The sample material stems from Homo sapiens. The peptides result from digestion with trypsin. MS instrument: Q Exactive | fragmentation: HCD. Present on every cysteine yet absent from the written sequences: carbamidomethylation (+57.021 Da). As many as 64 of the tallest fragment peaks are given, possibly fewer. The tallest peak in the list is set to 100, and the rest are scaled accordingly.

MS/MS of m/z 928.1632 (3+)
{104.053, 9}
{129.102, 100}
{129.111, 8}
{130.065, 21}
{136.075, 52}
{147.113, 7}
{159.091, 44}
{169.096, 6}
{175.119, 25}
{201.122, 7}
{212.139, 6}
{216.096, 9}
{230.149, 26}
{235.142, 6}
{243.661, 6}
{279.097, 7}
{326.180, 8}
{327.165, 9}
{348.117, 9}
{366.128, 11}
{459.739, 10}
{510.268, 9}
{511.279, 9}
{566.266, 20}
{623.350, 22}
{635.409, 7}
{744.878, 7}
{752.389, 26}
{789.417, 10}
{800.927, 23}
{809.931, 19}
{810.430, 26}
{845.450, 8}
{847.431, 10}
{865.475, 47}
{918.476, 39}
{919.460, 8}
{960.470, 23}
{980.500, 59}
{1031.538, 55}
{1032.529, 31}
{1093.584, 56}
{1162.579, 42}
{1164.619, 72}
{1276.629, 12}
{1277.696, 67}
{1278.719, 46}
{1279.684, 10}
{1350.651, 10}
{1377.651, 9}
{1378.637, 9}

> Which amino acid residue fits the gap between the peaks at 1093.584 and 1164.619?
It works out to 71.035, which fits alanine (A) (residue mass 71.037).

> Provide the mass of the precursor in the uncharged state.
2781.468 Da. Working: subtract the proton mass 1.00728 from the m/z, then multiply by 3.

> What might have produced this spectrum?
LLRDYQELMNTKLALDLEIATYR
Chance of being right: 0.99
Lower-ranked matches: none

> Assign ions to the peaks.
1164.619 y10 | 1277.696 y11 | 980.500 y8 | 1093.584 y9 | 1031.538 b8 | 136.075 Imm-Y | 865.475 y7 | 1162.579 b9 | 918.476 b7 | 752.389 y6 | 810.430 b13^2 iso1 | 230.149 int. TK | 175.119 y1 | 800.927 b13-H2O^2 | 623.350 y5 | 809.931 b13^2 | 1276.629 b10 | 459.739 b7^2 | 789.417 b6 | 510.268 y4 | 216.096 int. NT | 104.053 Imm-M | 845.450 b14^2 | 129.111 Imm-R | 744.878 b12-NH3^2 | 279.097 int. DY | 212.139 int. TK-H2O